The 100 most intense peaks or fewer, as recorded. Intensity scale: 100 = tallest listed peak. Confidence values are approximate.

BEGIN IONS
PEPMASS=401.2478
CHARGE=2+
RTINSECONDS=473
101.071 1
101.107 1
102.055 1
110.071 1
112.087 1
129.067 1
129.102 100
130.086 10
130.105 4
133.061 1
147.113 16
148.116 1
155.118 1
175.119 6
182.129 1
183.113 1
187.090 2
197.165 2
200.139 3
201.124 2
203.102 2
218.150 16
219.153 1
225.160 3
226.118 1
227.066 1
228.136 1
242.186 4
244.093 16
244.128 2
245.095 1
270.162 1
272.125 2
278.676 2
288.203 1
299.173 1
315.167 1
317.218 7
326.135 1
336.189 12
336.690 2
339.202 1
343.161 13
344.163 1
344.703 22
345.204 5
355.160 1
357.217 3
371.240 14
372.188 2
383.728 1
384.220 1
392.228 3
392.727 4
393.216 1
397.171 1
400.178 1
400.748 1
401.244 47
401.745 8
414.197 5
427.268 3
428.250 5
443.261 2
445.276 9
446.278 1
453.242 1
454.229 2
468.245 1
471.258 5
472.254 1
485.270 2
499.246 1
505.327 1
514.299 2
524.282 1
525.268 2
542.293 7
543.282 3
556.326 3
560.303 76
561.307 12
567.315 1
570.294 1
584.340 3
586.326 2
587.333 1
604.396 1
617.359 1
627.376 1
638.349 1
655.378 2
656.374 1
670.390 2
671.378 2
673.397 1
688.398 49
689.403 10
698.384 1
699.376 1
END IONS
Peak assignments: y1 = 147.113; y2 = 218.150; y3 = 317.218; y4 = 445.276; y5 = 560.303; y6 = 688.398; y6²⁺ = 344.703; b2 = 242.186; b3 = 357.217; b4 = 485.270; b5 = 584.340; b6 = 655.378; y1-H2O = 129.102; y1-NH3 = 130.086; y2-H2O = 200.139; y2-NH3 = 201.124; y4-H2O = 427.268; y4-NH3 = 428.250; y5-H2O = 542.293; y5-NH3 = 543.282; y6-H2O = 670.390; y6-NH3 = 671.378; y6-NH3²⁺ = 336.189; b2-NH3 = 225.160; b3-H2O = 339.202; b4-NH3 = 468.245; b5-NH3 = 567.315; b6-NH3 = 638.349; precursor-NH3²⁺ = 392.727; precursor²⁺ = 401.244; int(QV) = 228.136; int(DQ) = 244.093; int(KD) = 244.128; int(QVA) = 299.173; int(DQV) = 343.161; int(KDQ) = 372.188; int(DQVA) = 414.197; int(KDQV) = 471.258; immonium Q = 101.071; immonium K = 101.107; y1-H2O iso1 = 130.105; y1 iso1 = 148.116; y2 iso1 = 219.153; int(DQ) iso1 = 245.095; y6-NH3²⁺ iso1 = 336.690; int(DQV) iso1 = 344.163; y6²⁺ iso1 = 345.204; precursor²⁺ iso1 = 401.745; y4 iso1 = 446.278; y5 iso1 = 561.307; y6 iso1 = 689.403
Leading candidate: LKDQVAK (very strong, 99%)
Modified residues: none
Elemental formula: C35H64N10O11
Calculated monoisotopic mass: 800.4756 Da
Share of listed intensity explained: 86%
Bond coverage: 6 of 6
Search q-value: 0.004
Protein: Histone family protein DNA-binding protein (Amuc_0281, B2UMR7)
Organism: Akkermansia muciniphila
Order taken from the database: none

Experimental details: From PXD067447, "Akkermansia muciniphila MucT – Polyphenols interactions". Sample source (organism): Akkermansia muciniphila ATCC BAA-835. Recorded for this sample: strain: MucT (ATCC BAA-835); material: cells; medium: basal medium; treatment: vehicle control; time: 21 h. The protease here was trypsin. For these measurements the instrument was Orbitrap Exploris 480 and fragmentation was done by HCD.